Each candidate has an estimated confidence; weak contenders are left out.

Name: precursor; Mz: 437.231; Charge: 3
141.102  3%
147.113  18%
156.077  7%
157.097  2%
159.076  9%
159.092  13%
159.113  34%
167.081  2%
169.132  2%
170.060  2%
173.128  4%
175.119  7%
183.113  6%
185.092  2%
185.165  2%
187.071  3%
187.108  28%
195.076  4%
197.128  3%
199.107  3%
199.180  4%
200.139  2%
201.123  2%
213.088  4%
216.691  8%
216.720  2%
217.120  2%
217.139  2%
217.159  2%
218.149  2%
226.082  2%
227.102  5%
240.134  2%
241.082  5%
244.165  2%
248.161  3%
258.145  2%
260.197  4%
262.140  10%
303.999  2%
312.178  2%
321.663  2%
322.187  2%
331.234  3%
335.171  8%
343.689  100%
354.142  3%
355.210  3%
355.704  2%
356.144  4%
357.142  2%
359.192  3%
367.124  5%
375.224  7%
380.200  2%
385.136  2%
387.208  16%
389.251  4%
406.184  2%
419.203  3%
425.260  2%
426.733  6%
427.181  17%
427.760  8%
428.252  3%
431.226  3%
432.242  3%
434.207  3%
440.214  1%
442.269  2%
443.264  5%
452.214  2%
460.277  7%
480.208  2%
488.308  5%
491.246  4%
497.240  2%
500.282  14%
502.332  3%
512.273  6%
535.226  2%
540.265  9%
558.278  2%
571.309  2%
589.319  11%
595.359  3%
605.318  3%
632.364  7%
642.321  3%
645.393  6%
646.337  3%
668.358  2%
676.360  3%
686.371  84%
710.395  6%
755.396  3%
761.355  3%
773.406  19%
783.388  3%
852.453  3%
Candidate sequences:
1. QESLPLHQETK: 90%
Elemental formula: C56H92N16O20 | Calculated mass: 1308.6674 Da | Intensity explained: 8% | Bonds covered: 5 of 10 | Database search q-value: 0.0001 | Species: Bos taurus
Peak labels: 147.113: y1, 241.082: b2-NH3, 248.161: y2, 321.663: y5++, 359.192: y3-H2O, 426.733: y7++, 431.226: prec-H2O+++, 440.214: b4-H2O, 642.321: y5, 668.358: b6, 755.396: y6, 852.453: y7

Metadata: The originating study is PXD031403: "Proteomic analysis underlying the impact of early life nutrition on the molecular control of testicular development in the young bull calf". Organism: Bos taurus. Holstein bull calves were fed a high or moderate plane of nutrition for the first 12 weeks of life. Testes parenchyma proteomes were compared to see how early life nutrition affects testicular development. Recorded for this sample: material: testes parenchyma. The peptides result from digestion with trypsin. Instrument used: Q Exactive. Fragmentation used: HCD.